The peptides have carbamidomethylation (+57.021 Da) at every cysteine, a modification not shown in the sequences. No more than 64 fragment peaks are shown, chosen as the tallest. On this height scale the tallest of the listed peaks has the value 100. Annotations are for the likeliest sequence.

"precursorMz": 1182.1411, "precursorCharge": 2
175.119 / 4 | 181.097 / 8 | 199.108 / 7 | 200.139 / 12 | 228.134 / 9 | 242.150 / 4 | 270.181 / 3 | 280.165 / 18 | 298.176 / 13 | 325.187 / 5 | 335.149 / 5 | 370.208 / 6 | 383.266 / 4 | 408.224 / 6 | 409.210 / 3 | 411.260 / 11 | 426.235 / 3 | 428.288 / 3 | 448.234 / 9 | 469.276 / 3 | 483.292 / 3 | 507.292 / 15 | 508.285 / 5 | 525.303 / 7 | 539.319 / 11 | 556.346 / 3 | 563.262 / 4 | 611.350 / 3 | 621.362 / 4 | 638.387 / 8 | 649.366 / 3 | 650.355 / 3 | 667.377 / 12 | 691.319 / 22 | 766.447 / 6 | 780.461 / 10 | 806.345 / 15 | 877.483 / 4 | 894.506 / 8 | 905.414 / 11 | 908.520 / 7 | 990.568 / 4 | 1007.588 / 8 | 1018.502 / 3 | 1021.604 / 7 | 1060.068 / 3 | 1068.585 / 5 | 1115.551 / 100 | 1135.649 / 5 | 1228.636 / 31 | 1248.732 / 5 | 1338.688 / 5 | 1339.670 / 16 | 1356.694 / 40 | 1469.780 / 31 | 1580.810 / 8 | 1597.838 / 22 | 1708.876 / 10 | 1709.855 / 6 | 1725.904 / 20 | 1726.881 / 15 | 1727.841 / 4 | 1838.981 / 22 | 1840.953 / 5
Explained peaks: 175.119 (y1), 181.097 (internal-PT-H2O), 199.108 (internal-PT), 200.139 (a2), 228.134 (b2), 242.150 (internal-LQ), 280.165 (internal-PTV-H2O), 298.176 (internal-PTV), 325.187 (b3), 335.149 (y2), 370.208 (internal-LQQ), 408.224 (b4-H2O), 409.210 (b4-NH3), 411.260 (internal-LPTV), 426.235 (b4), 448.234 (y3), 469.276 (internal-VLQQ), 483.292 (internal-LQQI), 507.292 (b5-H2O), 525.303 (b5), 539.319 (internal-PTVLQ), 563.262 (y4), 621.362 (b6-NH3), 638.387 (b6), 667.377 (internal-PTVLQQ), 691.319 (y5), 766.447 (b7), 806.345 (y6), 877.483 (b8-NH3), 894.506 (b8), 905.414 (y7), 990.568 (b9-NH3), 1007.588 (b9), 1018.502 (y8), 1060.068 (y18-NH3++), 1068.585 (y18++), 1115.551 (y9), 1135.649 (b10), 1228.636 (y10), 1248.732 (b11), 1338.688 (y11-H2O), 1339.670 (y11-NH3), 1356.694 (y11), 1469.780 (y12), 1580.810 (y13-NH3), 1597.838 (y13), 1708.876 (y14-NH3), 1725.904 (y14), 1838.981 (y15)
Proposed sequence: NLPTVLQQIQLPIVDQDICR
Probability correct: 99%
Competing matches: none found
Elemental formula: C103H175N29O32S
Monoisotopic mass: 2362.2679 Da
Precursor error: -0.1 ppm
Taxon: Dicentrarchus labrax
Stretches of unproven order: N1-L2

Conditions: The sample was obtained from Dicentrarchus labrax. Sample conditions: material: blood serum. Proteins were cut into peptides with trypsin. Mass spectrometer used: Orbitrap Exploris 480.